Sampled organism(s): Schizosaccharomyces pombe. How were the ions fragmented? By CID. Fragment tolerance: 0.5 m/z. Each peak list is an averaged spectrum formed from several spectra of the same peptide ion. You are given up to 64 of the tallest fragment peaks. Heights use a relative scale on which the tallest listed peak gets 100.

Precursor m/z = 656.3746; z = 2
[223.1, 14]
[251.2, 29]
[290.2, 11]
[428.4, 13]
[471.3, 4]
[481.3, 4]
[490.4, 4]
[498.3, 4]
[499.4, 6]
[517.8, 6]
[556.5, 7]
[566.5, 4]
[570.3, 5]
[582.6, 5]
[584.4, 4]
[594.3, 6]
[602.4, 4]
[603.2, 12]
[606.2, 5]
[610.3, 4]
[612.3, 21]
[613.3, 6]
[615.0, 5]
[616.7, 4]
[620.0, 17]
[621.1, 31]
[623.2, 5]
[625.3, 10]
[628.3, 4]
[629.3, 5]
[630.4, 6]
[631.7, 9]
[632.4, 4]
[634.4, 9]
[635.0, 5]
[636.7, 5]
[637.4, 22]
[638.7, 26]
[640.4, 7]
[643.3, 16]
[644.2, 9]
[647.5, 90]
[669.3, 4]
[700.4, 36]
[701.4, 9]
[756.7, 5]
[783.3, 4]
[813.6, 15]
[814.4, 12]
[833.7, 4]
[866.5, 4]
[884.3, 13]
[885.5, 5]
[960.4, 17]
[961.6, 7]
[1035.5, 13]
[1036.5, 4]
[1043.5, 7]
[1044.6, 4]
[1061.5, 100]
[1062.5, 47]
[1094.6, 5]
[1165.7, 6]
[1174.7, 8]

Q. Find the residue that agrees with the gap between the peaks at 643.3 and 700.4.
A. Delta = 57.1; match: glycine (G) (residue mass 57.0).

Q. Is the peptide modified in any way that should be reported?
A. No, there is none to report.

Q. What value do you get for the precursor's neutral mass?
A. 1310.735 Da, from (m/z − 1.00728) × 2.

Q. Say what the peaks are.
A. 1061.5 [y10], 647.5 [precursor-18(2+)], 1062.5 [y10 M+1], 700.4 [y7], 251.2 [b2], 612.3 [b5], 960.4 [y9], 643.3 [y6], 813.6 [y8], 223.1 [a2], 428.4 [y4], 884.3 [b8], 625.3 [y6-18], 701.4 [y7 M+1], 1174.7 [y11], 961.6 [y9 M+1], 1043.5 [y10-18], 594.3 [b5-18], 613.3 [b5 M+1], 1165.7 [b11], 499.4 [b4], 1094.6 [b10], 471.3 [a4], 866.5 [b8-18], 584.4 [a5], 481.3 [b4-18], 669.3 [b6]

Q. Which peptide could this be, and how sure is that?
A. HITFIGSQPIAK (near certain)

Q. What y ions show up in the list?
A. y4, y6, y7, y8, y9, y10 and y11.

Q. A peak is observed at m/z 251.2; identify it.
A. For m/z 251.2, the assignment is b2: the first 2 residues (HI), charge 1+.

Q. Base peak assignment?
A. m/z 1061.5 is due to y10, that is, the last 10 residues (TFIGSQPIAK), charge 1+.